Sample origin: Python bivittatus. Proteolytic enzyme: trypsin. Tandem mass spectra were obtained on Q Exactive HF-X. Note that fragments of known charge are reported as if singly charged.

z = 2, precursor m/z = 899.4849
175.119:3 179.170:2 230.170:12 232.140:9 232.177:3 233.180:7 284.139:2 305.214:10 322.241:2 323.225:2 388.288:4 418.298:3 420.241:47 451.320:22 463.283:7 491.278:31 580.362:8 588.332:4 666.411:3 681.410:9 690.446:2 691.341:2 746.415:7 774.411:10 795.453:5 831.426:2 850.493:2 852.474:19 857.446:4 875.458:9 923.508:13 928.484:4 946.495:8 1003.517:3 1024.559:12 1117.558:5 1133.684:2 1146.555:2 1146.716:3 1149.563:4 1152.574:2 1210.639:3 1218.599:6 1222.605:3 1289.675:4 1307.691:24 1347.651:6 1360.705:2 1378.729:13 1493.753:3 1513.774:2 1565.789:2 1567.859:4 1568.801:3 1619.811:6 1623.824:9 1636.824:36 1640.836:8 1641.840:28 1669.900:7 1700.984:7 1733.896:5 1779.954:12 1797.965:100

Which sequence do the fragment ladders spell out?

The precursor, m/z 899.4849 with charge state 2+, has neutral mass 1796.955 Da.

Starting from water plus a proton (19.018), the y series reads from the C-terminus:
y1 451.320: +432.302 = K(+304.21)
y2 580.362: +129.042 = E
y3 681.410: +101.048 = T
y4 795.453: +114.043 = N
y5 852.474: +57.021 = G
y6 923.508: +71.034 = A
y7 1024.559: +101.051 = T
y8 1210.639: +186.080 = W
y9 1307.691: +97.052 = P
y10 1378.729: +71.038 = A
Last y ion to MH+: 419.23 = D with the terminal +304.21

b ladder as read from the N-terminus, with a proton (1.007) as the base:
b1 420.241: +419.234 = D with the terminal +304.21
b2 491.278: +71.037 = A
b3 588.332: +97.054 = P
b4 774.411: +186.079 = W
b5 875.458: +101.047 = T
b6 946.495: +71.037 = A
b7 1003.517: +57.022 = G
b8 1117.558: +114.041 = N
b9 1218.599: +101.041 = T
b10 1347.651: +129.052 = E
Step from the last b ion to MH+ less water: 432.30 = K(+304.21)

This spectrum was matched to [TMTpro]-DAPWTAGNTEK[TMTpro], which has a computed mass of 1796.955 Da.

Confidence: 99%
Annotation: int PW = 284.139, intact tag = 305.214, b1 = 420.241, y1 = 451.320, a2 = 463.283, b2 = 491.278, y2 = 580.362, b3 = 588.332, y3 = 681.410, a4 = 746.415, b4 = 774.411, y4 = 795.453, y5 = 852.474, b5-H2O = 857.446, b5 = 875.458, y6 = 923.508, b6-H2O = 928.484, b6 = 946.495, b7 = 1003.517, y7 = 1024.559, b8 = 1117.558, y8 = 1210.639, b9 = 1218.599, y9-H2O = 1289.675, y9 = 1307.691, b10 = 1347.651, y10 = 1378.729, p = 1797.965